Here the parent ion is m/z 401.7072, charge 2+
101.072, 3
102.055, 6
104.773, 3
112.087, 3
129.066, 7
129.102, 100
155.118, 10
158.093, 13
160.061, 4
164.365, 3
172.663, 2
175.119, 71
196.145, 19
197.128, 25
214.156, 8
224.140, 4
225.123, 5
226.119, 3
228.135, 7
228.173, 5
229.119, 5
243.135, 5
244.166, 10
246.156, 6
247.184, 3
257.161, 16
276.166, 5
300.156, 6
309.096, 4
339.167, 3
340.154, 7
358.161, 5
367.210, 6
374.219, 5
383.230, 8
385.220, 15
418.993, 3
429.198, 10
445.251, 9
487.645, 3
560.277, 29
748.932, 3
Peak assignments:
Imm-Q	101.072
a1	102.055
Imm-R-NH3	112.087
y1-NH3	158.093
y1	175.119
b2-H2O	225.123
b2	243.135
y2	246.156
IDA internal	300.156
b3-H2O	340.154
b3	358.161
y3	374.219
b4	429.198
y4	445.251
y5	560.277
Likeliest peptide: Q[+0.9840]IDAQAR (high, 90%)
PTMs: deamidation on Q1
Elemental formula: C32H55N11O13
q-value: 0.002
Protein: Chemotaxis protein CheY (cheY, P24072)
Organism: Bacillus subtilis
Observed mass: 801.400 Da
Residues whose order the peaks leave open: Q1-I2

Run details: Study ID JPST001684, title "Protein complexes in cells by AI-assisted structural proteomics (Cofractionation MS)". This one is from Bacillus subtilis subsp. subtilis str. 168. Recorded for this sample: strain: 168. Protease used: trypsin. Instrument of acquisition: Q Exactive.